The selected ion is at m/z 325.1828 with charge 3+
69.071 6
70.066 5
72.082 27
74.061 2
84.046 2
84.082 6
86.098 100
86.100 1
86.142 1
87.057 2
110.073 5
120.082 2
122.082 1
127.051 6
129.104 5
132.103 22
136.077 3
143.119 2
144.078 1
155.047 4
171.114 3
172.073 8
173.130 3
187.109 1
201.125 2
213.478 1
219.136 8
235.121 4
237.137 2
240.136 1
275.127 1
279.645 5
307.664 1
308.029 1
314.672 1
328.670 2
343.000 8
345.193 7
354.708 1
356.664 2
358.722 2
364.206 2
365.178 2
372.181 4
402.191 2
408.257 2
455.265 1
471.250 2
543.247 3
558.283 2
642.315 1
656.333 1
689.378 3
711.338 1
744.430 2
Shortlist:
- IGNPHHVSL | 99%
Elemental formula: C43H68N14O12 | Precursor mass error: +12.8 ppm | Matched intensity: 72% | Cleavages seen: 6 of 8 | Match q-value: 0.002 | Source protein: Unhealthy ribosome biogenesis protein 2 homolog (URB2, Q14146) | Organism: Homo sapiens
Interpreted peaks:
70.066,P immonium
72.082,V immonium
86.098,L/I immonium
87.057,N immonium
110.073,H immonium
132.103,y1
143.119,a2
144.078,int(GN-28)
171.114,b2
172.073,int(GN)
187.109,int(VS)
201.125,y2-18
219.136,y2
235.121,int(PH)
237.137,int(HV)
275.127,int(HH)
328.670,b6^2
345.193,y6^2
372.181,int(PHH)
455.265,y4
471.250,int(PHHV)
558.283,int(PHHVS)
656.333,b6
689.378,y6

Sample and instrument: Sample: Homo sapiens. Recorded for this sample: strain: HAP1; material: cultured cells; extract: HLA class I immunopeptides (W6/32 immunoprecipitation). The spectra come from peptides that were not subjected to protease digestion. Spectra were recorded on Q Exactive HF using HCD fragmentation.